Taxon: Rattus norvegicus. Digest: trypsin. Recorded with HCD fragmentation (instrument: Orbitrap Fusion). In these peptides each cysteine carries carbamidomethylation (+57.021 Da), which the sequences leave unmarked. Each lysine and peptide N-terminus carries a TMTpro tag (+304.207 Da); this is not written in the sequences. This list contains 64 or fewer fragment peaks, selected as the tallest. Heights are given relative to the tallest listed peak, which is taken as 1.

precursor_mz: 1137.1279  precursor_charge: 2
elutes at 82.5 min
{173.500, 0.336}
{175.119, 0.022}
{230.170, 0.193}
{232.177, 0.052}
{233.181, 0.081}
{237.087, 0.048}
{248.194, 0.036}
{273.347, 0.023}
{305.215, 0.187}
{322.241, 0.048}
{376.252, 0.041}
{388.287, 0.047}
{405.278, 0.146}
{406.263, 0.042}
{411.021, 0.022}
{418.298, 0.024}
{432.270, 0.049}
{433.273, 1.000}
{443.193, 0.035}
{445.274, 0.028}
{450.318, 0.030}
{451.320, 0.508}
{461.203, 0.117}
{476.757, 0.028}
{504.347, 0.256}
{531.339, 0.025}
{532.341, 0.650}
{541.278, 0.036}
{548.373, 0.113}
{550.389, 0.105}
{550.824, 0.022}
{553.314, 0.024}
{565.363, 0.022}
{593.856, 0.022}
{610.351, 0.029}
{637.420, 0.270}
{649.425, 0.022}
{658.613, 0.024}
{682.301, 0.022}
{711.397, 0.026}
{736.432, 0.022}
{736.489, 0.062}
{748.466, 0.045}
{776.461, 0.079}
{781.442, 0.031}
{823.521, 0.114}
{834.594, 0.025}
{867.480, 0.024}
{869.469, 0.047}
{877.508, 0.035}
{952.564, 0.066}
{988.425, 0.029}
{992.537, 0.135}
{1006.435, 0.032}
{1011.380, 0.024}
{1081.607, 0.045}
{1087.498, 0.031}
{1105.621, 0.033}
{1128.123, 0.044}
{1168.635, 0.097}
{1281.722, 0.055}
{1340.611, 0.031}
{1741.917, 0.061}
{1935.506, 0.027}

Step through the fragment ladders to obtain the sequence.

The neutral mass is 2272.241 Da for the 2+ precursor at m/z 1137.1279.

Stepping through the y ions from the C-terminus, beginning from water plus a proton (19.018):
y1 451.320: +432.302 = K(+304.21)
y2 550.389: +99.069 = V
y3 637.420: +87.031 = S
y4 736.489: +99.069 = V
y5 823.521: +87.032 = S
y6 952.564: +129.043 = E
y7 1081.607: +129.043 = E
y8 1168.635: +87.028 = S
y9 1281.722: +113.087 = L/I
y ion 1741.917: +460.195 = a gap, not read here
Difference between MH+ and the last y ion: 531.33 = possibly A + R, or L/I + N, or Q + V, after taking off the terminal +304.21

Start at 1.007 (a proton) and follow the b series from the N-terminus:
b1 433.273: +432.266 = Q with the terminal +304.21
b2 532.341: +99.068 = V
b4 776.461: +244.120 = possibly F + P, or L/I + M
b5 877.508: +101.047 = T
b6 992.537: +115.029 = D
b7 1105.621: +113.084 = L/I

Sequence with mass gaps: QV<244.120>TDLSEESVSVK. L = Leu or Ile.

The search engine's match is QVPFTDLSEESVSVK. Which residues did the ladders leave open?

Gap 244.120 -> PF (244.121)
Peptide mass: 2272.245 Da (calculated).

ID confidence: 0.99
Assigned peaks:
305.22	intact tag
405.28	a(1)+
433.27	b(1)+
451.32	y(1)+
461.20	int PFTD
504.35	a(2)+
532.34	b(2)+
550.39	y(2)+
637.42	y(3)+
736.49	y(4)+
748.47	a(4)+
776.46	b(4)+
823.52	y(5)+
877.51	b(5)+
952.56	y(6)+
992.54	b(6)+
1081.61	y(7)+
1105.62	b(7)+
1128.12	precursor-H2O++
1168.64	y(8)+
1281.72	y(9)+
1741.92	y(13)+